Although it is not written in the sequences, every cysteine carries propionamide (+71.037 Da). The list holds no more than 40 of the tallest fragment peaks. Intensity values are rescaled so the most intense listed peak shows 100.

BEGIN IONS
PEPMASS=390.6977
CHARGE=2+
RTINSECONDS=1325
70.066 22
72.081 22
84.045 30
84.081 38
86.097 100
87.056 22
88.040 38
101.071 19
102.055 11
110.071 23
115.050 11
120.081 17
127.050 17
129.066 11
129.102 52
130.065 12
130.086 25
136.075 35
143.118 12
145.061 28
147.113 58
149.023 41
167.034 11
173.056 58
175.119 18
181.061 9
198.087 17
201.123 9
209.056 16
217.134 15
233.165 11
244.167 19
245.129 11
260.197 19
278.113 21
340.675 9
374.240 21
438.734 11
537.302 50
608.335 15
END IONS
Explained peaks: 86.10 [Imm-L/I], 173.06 [b2], 147.11 [y1], 129.10 [y1-H2O], 537.30 [y4], 88.04 [a1], 84.08 [Imm-K-NH3], 136.08 [Imm-Y], 145.06 [a2], 130.09 [y1-NH3], 87.06 [Imm-N], 374.24 [y3], 278.11 [internal YN], 101.07 [internal GA-CO], 260.20 [y2], 608.34 [y5], 129.07 [internal GA]
Possible peptides:
1) DGAYNIK - 0.99
Formula: C34H53N9O12
Error: -0.7 ppm
Matched intensity: 62%
Bonds covered: 5 of 6
Taxon: Bos taurus
Precursor neutral mass: 779.381 Da
Residues the ladder does not order: D1-G2

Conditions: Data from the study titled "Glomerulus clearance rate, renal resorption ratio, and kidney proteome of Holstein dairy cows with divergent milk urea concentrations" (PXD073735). The specimen is from Bos taurus. Experimental condition: strain: German Holstein; material: kidney cortex and medulla; medium: total mixed ration, 15% crude protein. The proteins underwent trypsin digestion. MS instrument: Q Exactive HF.